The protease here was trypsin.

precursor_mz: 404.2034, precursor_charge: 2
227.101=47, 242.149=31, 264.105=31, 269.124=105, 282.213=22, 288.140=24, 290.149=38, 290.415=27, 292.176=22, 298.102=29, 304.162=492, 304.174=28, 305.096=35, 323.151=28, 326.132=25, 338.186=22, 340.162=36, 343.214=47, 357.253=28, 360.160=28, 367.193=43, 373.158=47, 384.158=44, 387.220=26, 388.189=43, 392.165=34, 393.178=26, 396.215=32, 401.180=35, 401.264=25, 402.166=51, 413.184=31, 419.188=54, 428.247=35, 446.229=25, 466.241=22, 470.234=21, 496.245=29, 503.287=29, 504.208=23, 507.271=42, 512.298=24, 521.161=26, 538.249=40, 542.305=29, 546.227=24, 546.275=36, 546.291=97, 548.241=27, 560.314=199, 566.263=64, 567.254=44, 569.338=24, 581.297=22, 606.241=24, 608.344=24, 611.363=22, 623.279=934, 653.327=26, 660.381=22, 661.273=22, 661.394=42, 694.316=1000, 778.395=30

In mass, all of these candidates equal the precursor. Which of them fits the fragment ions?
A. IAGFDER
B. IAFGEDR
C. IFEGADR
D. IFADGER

IAGFDER (A). How many b and y ions match? 6 for A, 4 for B, 2 for C and 2 for D.

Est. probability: 99%
Peaks accounted for: 304.162: y2+ +ER, 419.188: y3+ +D, 566.263: y4+ +F, 623.279: y5+ +G, 694.316: y6+ +A, 242.149: b3+ +IAG, 401.180: y3-H2O+, 402.166: y3-NH3+, 548.241: y4-H2O+